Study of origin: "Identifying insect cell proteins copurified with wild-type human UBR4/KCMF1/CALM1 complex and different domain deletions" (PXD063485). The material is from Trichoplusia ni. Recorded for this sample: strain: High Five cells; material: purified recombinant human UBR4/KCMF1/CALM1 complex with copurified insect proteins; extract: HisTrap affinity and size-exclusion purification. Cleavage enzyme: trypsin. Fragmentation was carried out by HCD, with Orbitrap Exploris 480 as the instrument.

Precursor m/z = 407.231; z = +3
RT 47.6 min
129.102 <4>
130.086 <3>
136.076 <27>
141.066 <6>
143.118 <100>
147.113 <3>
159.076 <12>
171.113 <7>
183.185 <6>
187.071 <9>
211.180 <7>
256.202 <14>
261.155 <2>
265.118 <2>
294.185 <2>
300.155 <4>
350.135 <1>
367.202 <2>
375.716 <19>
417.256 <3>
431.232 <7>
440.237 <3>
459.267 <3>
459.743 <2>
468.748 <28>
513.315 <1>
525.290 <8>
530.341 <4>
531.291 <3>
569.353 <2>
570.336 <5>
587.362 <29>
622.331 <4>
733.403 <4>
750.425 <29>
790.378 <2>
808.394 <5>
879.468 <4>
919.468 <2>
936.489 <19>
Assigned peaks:
y1+: 147.113
y2+: 261.155
y3+: 417.256
y4+: 530.341
y5+: 587.362
y5++: 294.185
y6+: 750.425
y6++: 375.716
y7+: 879.468
y7++: 440.237
y8+: 936.489
y8++: 468.748
y9++: 525.290
b1+: 171.113
y1-H2O+: 129.102
y1-NH3+: 130.086
y4-NH3+: 513.315
y5-NH3+: 570.336
y6-NH3+: 733.403
y6-NH3++: 367.202
y7-H2O++: 431.232
y8-NH3+: 919.468
y8-H2O++: 459.743
a1+: 143.118
a2+: 256.202
int GE-CO: 159.076
int GE: 187.071
int IGE: 300.155
int GEY: 350.135
imm(Y): 136.076
Potential peptides:
1) [Carbamidomethyl]-IIGEYGLRNK (confidence 75%)
2) [Carbamidomethyl]-LIGEYGLRNK (confidence 15%)
The sequence fits with Ile and with Leu.